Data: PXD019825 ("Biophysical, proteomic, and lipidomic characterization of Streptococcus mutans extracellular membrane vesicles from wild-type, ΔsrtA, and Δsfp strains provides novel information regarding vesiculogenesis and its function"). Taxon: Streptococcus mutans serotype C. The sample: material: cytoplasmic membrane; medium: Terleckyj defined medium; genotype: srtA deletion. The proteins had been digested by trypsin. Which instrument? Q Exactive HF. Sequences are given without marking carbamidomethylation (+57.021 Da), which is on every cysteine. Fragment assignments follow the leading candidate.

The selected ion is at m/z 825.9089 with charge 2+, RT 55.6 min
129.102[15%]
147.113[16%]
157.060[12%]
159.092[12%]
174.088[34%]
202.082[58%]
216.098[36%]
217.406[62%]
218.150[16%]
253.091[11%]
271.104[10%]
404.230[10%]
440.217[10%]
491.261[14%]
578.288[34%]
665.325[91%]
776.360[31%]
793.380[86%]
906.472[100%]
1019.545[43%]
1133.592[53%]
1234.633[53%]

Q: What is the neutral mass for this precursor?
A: Applying (m/z − 1.00728) × 2 yields 1649.803 Da.

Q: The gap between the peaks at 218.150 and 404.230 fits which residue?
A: Subtraction gives 186.080, which matches the residue mass of tryptophan (W) (186.079).

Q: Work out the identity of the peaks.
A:
147.11 → y_1
218.15 → y_2
404.23 → y_3
491.26 → y_4
578.29 → y_5
665.33 → y_6
793.38 → y_7
906.47 → y_8
1019.55 → y_9
1133.59 → y_10
1234.63 → y_11
202.08 → b_2
129.10 → y_1-H2O
776.36 → y_7-NH3
271.10 → b_3-H2O
174.09 → a_2
216.10 → internal SQ
159.09 → Imm-W

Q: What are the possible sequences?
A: NSSQTNLLQSSSWAK
Reliability: confident

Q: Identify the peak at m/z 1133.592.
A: For m/z 1133.592, the assignment is y_10: the last 10 residues (NLLQSSSWAK), charge 1+.

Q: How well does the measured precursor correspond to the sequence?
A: The theoretical value, m/z 825.9077, yields a relative error of +1.4 ppm.

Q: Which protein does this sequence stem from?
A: Aminoacyltransferase (IGS65_004440, A0AAX1K6G2), residues 19 to 33.

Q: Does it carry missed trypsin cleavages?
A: Count: 0.